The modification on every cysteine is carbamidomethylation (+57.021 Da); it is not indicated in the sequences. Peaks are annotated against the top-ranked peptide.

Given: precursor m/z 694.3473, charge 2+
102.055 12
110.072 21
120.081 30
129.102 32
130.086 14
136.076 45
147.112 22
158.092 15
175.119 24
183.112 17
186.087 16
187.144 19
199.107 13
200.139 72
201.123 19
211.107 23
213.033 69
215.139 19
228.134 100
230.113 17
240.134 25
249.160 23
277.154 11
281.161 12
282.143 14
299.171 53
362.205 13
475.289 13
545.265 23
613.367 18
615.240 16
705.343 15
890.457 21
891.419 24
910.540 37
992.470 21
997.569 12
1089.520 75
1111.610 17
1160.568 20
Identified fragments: {"y1-H2O": 129.102, "y1-NH3": 130.086, "y1": 147.112, "internal LS-H2O": 183.112, "internal PT": 199.107, "a2": 200.139, "internal LS": 201.123, "b2-NH3": 211.107, "b2": 228.134, "b3-H2O": 281.161, "b3-NH3": 282.143, "b3": 299.171, "y3": 362.205, "y4": 475.289, "y9^2+": 545.265, "internal PTWDD": 615.240, "y6": 705.343, "y7": 891.419, "y8": 992.470, "y9": 1089.520, "y10": 1160.568}
Top hit: NLAPTWDDLSQK (confident, 99%)
Calculated monoisotopic mass: 1386.6779 Da
Precursor error: +1.5 ppm
Explained intensity: 58%
Source protein: Thioredoxin domain-containing protein 5 (txndc5, F1R184)
Protein's organism: Danio rerio
Measured neutral mass: 1386.680 Da
Residues whose order the peaks leave open: N1-L2, S10-Q11
Probable co-eluting peptide: IYNSPSLPVIER, 2+, precursor 694.38. Ions: y1 175.119, b2 277.154, y5 613.367, y8 910.540, y9 997.569, y10 1111.610

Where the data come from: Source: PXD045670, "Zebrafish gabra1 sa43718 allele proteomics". The sample was prepared from Danio rerio. Proteomics of whole brain homogenates from zebrafish larvae carrying the gabra1 sa43718 nonsense allele compared with wildtype siblings. Pools of nine brains per genotype with two biological replicates were analysed to find proteins with abnormal expression after loss of gabra1 function. The sample: material: whole brain homogenate. The peptides come from proteins digested with trypsin. Acquisition was done on Q Exactive.